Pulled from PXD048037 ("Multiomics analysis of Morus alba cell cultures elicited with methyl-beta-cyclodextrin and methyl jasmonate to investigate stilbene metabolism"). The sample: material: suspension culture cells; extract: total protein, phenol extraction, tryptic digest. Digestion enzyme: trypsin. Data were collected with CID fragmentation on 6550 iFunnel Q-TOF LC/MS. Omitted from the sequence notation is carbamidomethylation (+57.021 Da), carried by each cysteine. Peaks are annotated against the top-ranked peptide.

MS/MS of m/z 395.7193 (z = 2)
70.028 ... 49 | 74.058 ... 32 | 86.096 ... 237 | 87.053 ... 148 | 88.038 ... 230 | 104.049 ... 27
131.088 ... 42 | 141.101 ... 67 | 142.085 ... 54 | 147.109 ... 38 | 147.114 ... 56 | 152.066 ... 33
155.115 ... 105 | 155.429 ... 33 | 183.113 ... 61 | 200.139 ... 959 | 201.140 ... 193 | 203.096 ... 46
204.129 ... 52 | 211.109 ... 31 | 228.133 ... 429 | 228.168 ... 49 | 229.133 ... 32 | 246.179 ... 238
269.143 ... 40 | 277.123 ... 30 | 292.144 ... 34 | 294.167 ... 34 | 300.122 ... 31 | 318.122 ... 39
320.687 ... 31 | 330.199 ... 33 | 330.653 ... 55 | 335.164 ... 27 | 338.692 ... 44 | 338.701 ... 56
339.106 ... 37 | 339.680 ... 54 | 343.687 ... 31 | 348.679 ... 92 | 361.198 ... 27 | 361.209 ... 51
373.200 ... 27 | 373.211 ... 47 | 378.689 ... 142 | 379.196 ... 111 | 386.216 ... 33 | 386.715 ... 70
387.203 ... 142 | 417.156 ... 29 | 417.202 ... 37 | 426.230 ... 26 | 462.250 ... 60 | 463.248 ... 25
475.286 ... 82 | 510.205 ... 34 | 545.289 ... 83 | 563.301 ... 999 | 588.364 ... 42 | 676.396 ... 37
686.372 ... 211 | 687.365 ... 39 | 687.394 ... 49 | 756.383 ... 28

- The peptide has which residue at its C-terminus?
  K = lysine.

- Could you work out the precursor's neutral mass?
  Multiplying (m/z − 1.00728) by 2 gives a neutral mass of 789.424 Da.

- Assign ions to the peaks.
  {"86.10": "imm(L/I)", "88.04": "imm(D)", "147.11": "y1", "200.14": "a2", "211.11": "b2-NH3", "228.13": "b2", "246.18": "y2", "338.70": "y6(2+)", "361.21": "y3", "386.72": "parent-H2O(2+)", "387.20": "parent-NH3(2+)", "462.25": "y4", "545.29": "y5-H2O", "563.30": "y5", "676.40": "y6"}

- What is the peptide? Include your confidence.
  NITTDVK
How sure: very strong, 99%

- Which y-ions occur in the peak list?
  y1, y2, y3, y4, y5 and y6.

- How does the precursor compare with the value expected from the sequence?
  The deviation from the calculated m/z of 395.7189 is +1.0 ppm.

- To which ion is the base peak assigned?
  The annotation at m/z 563.301 is y5, which stands for the last 5 residues (TTDVK), charge 1+.